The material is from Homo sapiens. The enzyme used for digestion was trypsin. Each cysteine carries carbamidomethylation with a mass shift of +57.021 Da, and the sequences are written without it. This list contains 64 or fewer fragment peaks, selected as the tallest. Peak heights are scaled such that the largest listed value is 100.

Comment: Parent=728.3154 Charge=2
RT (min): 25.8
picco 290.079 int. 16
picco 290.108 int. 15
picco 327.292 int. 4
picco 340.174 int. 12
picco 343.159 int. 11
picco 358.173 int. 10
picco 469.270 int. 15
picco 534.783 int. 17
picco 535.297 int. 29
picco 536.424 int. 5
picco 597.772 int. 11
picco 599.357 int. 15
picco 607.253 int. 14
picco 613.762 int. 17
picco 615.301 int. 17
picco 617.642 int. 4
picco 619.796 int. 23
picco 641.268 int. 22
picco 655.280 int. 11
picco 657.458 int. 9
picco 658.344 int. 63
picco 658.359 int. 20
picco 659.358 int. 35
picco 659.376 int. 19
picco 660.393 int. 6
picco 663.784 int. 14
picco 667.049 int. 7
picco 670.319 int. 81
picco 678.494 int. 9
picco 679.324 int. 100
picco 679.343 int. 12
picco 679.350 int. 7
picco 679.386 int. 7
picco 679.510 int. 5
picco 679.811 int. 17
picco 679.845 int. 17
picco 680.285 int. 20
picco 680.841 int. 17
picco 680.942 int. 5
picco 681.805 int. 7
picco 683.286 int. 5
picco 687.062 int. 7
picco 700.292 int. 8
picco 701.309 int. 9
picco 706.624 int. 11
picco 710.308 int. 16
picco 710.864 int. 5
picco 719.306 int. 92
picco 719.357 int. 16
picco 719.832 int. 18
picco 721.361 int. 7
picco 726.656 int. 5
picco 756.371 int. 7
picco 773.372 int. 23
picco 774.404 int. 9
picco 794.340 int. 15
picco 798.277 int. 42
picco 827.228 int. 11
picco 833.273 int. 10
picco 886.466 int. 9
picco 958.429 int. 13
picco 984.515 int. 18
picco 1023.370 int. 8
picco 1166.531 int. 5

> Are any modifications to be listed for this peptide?
Yes. Modification(s): phosphorylation on S4.

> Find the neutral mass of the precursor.
It is 1454.616 Da, since (m/z − 1.00728) × 2 gives that value.

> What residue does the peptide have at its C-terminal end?
K (lysine).

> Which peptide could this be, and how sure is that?
1) ECLS[Phospho]LDPEERK (prob. 99%)

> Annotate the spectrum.
658.359 [y5]; 773.372 [y6]; 886.466 [y7]; 1166.531 [y9]; 663.784 [y10^2]; 290.079 [b2]; 798.277 [b6]; 534.783 [y9-98^2]; 655.280 [y10-17^2]; 700.292 [b6-98]; 679.324 [parent-98^2]; 719.306 [parent-18^2]